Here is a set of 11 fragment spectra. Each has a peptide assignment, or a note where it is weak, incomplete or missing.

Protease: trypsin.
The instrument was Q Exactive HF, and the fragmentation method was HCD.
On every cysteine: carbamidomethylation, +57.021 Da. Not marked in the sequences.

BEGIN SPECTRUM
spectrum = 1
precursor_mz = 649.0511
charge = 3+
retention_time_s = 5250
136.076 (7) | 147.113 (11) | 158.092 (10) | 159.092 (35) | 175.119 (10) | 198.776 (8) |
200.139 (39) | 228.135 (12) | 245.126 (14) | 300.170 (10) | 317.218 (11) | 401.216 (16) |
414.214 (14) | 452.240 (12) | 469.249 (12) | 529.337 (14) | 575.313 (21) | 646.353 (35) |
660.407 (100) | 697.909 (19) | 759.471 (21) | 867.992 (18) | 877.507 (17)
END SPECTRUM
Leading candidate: NLWLYGVGGLLVPFVGIK
Confidence: 0.90
Fragment matches: y6 (660.407), a2 (200.139), immonium W (159.092), y7 (759.471), int PFVG (401.216), int PF (245.126), b3 (414.214), b2 (228.135), y1 (147.113), y3 (317.218), int LW (300.170), immonium Y (136.076)

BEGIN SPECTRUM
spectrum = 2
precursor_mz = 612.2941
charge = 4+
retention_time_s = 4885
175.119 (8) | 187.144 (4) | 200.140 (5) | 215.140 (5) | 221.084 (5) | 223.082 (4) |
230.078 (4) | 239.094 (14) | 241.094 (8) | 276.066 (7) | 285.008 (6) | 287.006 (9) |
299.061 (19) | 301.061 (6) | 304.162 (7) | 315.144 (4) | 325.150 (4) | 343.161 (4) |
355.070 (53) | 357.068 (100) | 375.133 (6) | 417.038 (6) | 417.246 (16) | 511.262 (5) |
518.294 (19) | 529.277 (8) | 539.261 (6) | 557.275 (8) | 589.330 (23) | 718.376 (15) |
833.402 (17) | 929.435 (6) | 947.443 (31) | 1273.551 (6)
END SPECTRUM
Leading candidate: ELAGWICDVLDNINDEATIER
Confidence: 0.90
Fragment matches: y8 (947.443), y5 (589.330), y4 (518.294), y7 (833.402), y3 (417.246), y6 (718.376), a5 (529.277), b5 (557.275), y1 (175.119), y2 (304.162), int CDV (375.133), b5-H2O (539.261), y8-H2O (929.435), a2 (215.140), int LDN (343.161), int AGW (315.144)

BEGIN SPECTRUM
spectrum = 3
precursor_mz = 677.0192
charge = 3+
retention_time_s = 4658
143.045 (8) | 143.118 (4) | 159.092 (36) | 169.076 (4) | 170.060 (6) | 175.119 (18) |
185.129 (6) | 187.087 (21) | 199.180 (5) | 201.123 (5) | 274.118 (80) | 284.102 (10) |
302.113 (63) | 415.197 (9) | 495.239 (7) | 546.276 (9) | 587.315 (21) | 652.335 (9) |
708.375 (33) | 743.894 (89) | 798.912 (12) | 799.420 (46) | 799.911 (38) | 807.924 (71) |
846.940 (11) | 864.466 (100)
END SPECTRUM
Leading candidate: DWLQAIESVIREEGVER
Confidence: 0.90
Fragment matches: y15^2+ (864.466), y13^2+ (743.894), a2 (274.118), y14^2+ (807.924), b2 (302.113), y14-NH3^2+ (799.420), immonium W (159.092), y12^2+ (708.375), y10^2+ (587.315), y1 (175.119), y14-H2O^2+ (798.912), b2-H2O (284.102), b3 (415.197), int AI (185.129)

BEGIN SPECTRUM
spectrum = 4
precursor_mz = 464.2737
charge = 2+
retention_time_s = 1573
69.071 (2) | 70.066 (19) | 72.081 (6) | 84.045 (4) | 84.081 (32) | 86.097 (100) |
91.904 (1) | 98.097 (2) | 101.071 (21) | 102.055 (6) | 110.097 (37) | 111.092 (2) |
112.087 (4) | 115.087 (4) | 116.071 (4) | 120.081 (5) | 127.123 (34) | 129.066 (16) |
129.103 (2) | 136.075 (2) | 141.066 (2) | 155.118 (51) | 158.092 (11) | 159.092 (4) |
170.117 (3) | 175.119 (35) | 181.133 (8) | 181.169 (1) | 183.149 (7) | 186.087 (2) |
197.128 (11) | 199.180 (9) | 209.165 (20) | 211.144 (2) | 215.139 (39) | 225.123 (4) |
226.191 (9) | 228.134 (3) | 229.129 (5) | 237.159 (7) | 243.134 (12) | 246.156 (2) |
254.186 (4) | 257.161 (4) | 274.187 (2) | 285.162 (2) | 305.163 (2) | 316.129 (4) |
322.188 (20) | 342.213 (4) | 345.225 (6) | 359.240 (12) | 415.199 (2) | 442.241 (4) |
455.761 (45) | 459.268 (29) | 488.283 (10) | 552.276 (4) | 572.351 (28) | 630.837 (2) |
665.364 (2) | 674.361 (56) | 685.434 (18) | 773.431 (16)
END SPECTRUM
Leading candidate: QLNLNAVR
Confidence: 0.99
Fragment matches: immonium L/I (86.097), prec-NH3^2+ (455.761), y1 (175.119), y4 (459.268), y5 (572.351), a1 (101.071), y1-NH3 (158.092), y3 (345.225), immonium V (72.081), immonium R-NH3 (112.087), b2-NH3 (225.123), y2-NH3 (257.161), y4-NH3 (442.241), immonium Q-NH3 (84.045), y2 (274.187)

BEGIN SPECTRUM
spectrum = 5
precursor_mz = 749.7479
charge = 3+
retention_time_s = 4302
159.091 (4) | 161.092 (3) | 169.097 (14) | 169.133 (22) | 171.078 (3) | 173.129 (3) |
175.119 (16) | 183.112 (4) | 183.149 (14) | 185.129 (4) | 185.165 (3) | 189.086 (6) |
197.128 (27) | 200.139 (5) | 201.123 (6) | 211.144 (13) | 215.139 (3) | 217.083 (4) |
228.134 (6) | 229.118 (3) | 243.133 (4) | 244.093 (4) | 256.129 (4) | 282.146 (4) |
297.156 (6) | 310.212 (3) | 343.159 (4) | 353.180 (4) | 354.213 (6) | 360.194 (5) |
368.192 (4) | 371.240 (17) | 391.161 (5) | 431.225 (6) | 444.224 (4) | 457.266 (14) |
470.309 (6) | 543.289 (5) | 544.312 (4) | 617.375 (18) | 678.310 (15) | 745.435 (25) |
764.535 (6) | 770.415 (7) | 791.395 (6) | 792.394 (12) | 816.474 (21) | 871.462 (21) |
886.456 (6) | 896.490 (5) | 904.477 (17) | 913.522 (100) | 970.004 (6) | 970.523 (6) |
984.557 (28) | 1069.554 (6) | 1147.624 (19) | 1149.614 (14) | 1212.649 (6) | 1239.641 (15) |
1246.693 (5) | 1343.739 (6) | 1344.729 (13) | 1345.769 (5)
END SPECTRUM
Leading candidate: STFDQVILPVYAPAQFVPVR
Confidence: 0.99
Fragment matches: y8 (913.522), y9 (984.557), int PV (197.128), y6 (745.435), int PV-CO (169.133), y7 (816.474), y10 (1147.624), y5 (617.375), y3 (371.240), b8 (904.477), y1 (175.119), b6 (678.310), y8^2+ (457.266), int AP (169.097), int LP-CO (183.149), int LP (211.144), int QV (228.134), int PAQ (297.156), y4 (470.309), b2 (189.086), y3-NH3 (354.213), y12 (1343.739), b7 (791.395), y8-NH3 (896.490), y11 (1246.693), int PAQFV (543.289), int QV-CO (200.139), int FDQ (391.161), int PVY (360.194), int DQ (244.093), int APAQ (368.192), int PAQF (444.224), int DQV (343.159), int LPV (310.212), a2 (161.092), b2-H2O (171.078)

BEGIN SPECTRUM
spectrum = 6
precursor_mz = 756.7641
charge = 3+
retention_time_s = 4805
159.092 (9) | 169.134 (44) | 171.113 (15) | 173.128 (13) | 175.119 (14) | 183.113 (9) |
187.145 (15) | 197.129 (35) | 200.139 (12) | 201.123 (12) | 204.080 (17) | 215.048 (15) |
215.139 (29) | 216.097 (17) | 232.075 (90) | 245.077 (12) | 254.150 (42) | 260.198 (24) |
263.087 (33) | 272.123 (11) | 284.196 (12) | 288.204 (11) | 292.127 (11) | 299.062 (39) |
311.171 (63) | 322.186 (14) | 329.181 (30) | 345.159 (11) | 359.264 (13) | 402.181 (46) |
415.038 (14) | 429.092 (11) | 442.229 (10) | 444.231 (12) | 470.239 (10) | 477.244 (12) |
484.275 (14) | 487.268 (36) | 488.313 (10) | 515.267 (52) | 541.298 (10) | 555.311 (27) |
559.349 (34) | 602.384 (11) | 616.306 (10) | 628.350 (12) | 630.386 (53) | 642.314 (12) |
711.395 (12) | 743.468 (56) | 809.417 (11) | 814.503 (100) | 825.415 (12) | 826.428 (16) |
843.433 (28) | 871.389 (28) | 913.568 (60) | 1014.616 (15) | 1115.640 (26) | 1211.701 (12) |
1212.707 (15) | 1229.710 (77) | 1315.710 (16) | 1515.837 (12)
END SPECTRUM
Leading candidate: ACIGIITNPVNTTVAIAAEVLK
Confidence: 0.99
Fragment matches: y8 (814.503), b2 (232.075), y12 (1229.710), int NPV (311.171), y9 (913.568), y7 (743.468), y6 (630.386), b5 (515.267), b4 (402.181), int PV-CO (169.134), a5 (487.268), int PV (197.129), y5 (559.349), int ITN (329.181), int IT (215.139), b8 (843.433), y2 (260.198), int TN (216.097), a2 (204.080), b8-NH3 (826.428), y12-NH3 (1212.707), y10 (1014.616), int IG (171.113), int IT-CO (187.145), int TV-CO (173.128), y3 (359.264), b7-H2O (711.395), b6 (628.350), y12-H2O (1211.701), int IGI (284.196), int CIGI (444.231), int TV (201.123), b8-H2O (825.415), b3 (345.159), int AAE (272.123), y4 (488.313), int TV-H2O (183.113)

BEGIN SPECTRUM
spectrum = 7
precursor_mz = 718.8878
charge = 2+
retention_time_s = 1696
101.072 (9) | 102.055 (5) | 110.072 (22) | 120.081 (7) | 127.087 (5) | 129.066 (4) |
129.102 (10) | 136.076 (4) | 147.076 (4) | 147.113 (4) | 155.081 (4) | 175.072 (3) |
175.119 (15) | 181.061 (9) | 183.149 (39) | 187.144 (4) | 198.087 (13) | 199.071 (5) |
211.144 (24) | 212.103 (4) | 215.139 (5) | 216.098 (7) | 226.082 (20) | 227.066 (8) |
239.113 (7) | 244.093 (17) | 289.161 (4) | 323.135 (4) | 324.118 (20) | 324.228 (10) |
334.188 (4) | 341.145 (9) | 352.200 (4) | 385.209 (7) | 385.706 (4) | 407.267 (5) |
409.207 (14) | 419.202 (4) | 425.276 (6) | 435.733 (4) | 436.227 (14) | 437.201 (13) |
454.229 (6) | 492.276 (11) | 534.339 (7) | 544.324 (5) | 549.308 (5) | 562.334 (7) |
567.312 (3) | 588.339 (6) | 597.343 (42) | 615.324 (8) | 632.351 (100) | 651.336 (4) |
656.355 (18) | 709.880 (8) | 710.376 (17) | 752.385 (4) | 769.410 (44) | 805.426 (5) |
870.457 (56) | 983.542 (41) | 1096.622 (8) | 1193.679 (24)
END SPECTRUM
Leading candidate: ENPLLNPLGTPSGK
Confidence: 0.60
Fragment matches: y9 (870.457), y12^2+ (597.343), y10 (983.542), int PL-CO (183.149), int PL (211.144), y12 (1193.679), b2-H2O (226.082), b3-NH3 (324.118), b2 (244.093), prec-NH3^2+ (710.376), b4-H2O (436.227), b4-NH3 (437.201), y10^2+ (492.276), y1-H2O (129.102), int PLL (324.228), b3 (341.145), b2-NH3 (227.066), y11 (1096.622), prec-H2O^2+ (709.880), a2 (216.098), b4 (454.229), y12-H2O^2+ (588.339), a1 (102.055), b5-H2O (549.308), b3-H2O (323.135), y9^2+ (435.733), y1 (147.113), int NP (212.103), b5 (567.312)

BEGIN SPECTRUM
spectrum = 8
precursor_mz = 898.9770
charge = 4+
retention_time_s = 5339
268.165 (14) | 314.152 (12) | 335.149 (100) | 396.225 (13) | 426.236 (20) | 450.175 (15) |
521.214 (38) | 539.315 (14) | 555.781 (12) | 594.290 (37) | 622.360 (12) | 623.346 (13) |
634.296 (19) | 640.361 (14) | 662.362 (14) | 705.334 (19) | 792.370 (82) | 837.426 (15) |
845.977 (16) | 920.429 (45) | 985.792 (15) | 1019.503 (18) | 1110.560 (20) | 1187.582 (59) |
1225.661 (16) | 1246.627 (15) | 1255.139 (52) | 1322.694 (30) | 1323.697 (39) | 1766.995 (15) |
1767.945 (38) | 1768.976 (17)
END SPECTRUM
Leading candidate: TNPLLTPFSLPPFSAIRPEDIVPAVQSALADCR
Confidence: 0.90
Fragment matches: y2 (335.149), y7 (792.370), y11 (1187.582), y23^2+ (1255.139), y8 (920.429), y4 (521.214), y11^2+ (594.290), b4 (426.236), y5 (634.296), y6 (705.334), y9 (1019.503), y23-NH3^2+ (1246.627), y3 (450.175), b5 (539.315), int VPA (268.165), b6 (640.361), b6-NH3 (623.346), int PAVQ (396.225), b6-H2O (622.360)

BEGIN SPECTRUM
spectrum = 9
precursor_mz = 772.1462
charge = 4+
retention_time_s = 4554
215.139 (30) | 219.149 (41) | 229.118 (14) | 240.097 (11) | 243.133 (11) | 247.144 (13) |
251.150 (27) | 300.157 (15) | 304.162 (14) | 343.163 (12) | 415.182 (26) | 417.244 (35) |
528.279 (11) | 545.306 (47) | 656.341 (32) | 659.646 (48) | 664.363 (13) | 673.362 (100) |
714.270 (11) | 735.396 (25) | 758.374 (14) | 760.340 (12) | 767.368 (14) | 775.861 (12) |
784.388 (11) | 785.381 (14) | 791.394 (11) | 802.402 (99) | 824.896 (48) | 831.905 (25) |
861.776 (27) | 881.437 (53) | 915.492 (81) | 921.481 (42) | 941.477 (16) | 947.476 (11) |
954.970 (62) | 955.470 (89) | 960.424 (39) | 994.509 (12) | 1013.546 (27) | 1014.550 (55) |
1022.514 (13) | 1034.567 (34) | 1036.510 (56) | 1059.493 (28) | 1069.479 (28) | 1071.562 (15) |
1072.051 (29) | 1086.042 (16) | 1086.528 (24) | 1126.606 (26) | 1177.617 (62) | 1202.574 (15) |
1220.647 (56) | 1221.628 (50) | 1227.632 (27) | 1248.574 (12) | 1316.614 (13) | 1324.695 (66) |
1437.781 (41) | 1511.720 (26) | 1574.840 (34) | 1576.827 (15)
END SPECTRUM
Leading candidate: VFNFDHAEVAANPVHLFYVLEQQIER
Confidence: 0.99
Fragment matches: y5 (673.362), y6 (802.402), b17^2+ M+1 (955.470), y7 (915.492), y10 (1324.695), y9 (1177.617), b17^2+ (954.970), b18^2+ (1036.510), y8 (1014.550), b16^2+ (881.437), b15^2+ (824.896), y4 (545.306), a2 (219.149), y11 (1437.781), b8 (960.424), y3 (417.244), y12 (1574.840), y5-NH3 (656.341), int LE-CO (215.139), b9 (1059.493), int HL (251.150), b14 (1511.720), b19^2+ (1086.042), int AEV (300.157), y2 (304.162), int EV (229.118), y6-NH3 (785.381), b2 (247.144), b6 (760.340), y4-NH3 (528.279), y6-H2O (784.388), int LE (243.133)

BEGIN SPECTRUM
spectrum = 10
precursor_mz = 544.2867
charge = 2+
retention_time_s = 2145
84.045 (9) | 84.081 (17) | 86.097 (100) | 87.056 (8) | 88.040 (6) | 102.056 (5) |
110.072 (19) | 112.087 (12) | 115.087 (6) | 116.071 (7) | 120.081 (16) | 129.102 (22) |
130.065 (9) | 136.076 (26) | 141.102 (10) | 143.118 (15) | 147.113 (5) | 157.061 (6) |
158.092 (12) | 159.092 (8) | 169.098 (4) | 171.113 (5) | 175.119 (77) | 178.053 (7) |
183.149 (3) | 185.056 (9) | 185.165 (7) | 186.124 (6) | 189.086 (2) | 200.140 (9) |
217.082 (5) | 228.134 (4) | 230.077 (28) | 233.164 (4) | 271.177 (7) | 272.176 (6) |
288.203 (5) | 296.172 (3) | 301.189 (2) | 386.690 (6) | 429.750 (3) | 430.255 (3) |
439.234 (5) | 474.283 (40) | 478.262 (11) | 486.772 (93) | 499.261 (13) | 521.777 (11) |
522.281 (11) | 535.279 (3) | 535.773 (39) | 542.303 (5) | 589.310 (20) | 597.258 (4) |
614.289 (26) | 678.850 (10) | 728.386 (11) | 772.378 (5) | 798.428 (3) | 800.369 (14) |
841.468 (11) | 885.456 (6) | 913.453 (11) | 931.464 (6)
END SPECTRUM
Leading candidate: no reliable match

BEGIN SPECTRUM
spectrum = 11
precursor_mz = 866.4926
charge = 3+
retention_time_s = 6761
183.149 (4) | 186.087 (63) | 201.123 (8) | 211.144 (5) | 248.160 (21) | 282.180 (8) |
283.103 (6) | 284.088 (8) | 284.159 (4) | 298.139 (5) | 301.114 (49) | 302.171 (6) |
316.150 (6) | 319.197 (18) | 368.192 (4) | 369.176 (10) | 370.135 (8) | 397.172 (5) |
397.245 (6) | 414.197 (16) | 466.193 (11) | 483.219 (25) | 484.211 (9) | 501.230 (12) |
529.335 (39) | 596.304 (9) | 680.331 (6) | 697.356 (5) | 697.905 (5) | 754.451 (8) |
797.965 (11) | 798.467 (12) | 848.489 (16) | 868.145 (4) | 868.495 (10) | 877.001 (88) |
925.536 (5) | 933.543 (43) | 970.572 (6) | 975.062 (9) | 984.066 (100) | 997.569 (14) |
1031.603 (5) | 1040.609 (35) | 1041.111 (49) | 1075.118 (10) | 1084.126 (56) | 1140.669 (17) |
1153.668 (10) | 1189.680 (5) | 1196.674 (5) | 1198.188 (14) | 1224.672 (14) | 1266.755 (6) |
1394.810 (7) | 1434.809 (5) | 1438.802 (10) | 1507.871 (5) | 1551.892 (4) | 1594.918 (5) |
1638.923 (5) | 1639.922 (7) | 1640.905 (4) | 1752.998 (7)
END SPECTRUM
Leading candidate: unidentified